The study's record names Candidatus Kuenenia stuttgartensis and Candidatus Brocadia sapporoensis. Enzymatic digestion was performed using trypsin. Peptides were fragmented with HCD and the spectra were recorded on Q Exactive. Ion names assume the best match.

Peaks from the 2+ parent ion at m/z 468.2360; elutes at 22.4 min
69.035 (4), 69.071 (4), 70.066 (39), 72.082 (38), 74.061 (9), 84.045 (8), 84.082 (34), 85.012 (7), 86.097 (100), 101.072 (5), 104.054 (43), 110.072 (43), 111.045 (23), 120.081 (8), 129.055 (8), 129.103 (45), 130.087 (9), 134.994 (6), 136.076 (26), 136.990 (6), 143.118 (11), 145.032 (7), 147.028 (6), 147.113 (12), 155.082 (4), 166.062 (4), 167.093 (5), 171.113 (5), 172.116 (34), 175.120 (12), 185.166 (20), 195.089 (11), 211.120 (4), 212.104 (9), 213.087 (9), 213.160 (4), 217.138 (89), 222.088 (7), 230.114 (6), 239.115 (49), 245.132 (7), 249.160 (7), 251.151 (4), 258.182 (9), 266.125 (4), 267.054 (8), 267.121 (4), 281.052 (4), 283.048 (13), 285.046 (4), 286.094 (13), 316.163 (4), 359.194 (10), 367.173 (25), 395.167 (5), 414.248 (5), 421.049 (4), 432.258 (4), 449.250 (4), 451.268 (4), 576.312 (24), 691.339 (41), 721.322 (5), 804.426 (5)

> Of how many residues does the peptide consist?
Number of residues: 9.

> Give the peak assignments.
y1 at 175.120, y4 at 432.258, y6 at 576.312, y7 at 691.339, y8 at 804.426, b2 at 245.132, y3-NH3 at 316.163, y4-H2O at 414.248, a2 at 217.138, V immonium at 72.082, L/I immonium at 86.097, M immonium at 104.054

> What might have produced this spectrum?
MIDGSVASR
Certainty: secure
Alternative assignments: none